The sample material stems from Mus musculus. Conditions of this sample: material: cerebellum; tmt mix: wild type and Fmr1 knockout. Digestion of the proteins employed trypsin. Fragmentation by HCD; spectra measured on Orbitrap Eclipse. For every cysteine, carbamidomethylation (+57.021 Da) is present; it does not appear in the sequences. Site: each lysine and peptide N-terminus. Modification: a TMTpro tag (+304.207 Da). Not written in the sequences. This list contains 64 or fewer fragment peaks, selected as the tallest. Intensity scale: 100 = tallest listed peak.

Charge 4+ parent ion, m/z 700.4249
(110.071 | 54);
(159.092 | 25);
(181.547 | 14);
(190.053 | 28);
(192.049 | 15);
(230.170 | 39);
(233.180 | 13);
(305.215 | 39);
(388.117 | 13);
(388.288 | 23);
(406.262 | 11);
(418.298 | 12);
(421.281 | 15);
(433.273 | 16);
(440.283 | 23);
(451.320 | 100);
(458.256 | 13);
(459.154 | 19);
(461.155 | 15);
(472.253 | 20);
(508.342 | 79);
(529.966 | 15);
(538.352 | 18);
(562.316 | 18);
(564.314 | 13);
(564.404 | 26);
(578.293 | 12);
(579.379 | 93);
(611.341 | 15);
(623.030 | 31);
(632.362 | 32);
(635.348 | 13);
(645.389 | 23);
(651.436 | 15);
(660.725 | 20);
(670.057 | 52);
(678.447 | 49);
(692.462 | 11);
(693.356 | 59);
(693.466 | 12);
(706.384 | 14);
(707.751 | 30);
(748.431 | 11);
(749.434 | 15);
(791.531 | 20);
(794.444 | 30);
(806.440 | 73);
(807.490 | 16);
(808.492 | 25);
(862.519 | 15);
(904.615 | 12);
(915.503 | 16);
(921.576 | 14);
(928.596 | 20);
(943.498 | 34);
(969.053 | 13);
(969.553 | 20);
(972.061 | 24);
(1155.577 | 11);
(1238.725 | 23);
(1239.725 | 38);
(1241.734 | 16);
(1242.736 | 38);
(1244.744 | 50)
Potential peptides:
  QMELHPDKPPILLVAGK, 99%
Modifications: only the fixed ones; Calculated mass: 2797.6710 Da; Intensity explained: 55%; Cleavages seen: 14 of 16; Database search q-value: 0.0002; Protein: Unconventional myosin-VI (Myo6, Q64331); Taxon: Mus musculus; Precursor neutral mass: 2797.670 Da; Stretches of unproven order: P6-D7, P10-I11
Fragment assignments: imm. H = 110.07, cleaved tag = 305.22, internal PPIL = 421.28, b1 = 433.27, y1 = 451.32, b5 2+ = 472.25, y2 = 508.34, b8 3+ = 529.97, b9 3+ = 562.32, b2 = 564.31, b7 2+ = 578.29, y3 = 579.38, b11 3+ = 632.36, internal PDK = 645.39, b12 3+ = 670.06, y4 = 678.45, b3 = 693.36, b13 3+ = 707.75, y5 = 791.53, b8 2+ = 794.44, b4 = 806.44, y6 = 904.62, a5 = 915.50, y12 2+ = 928.60, b5 = 943.50, b7 = 1155.58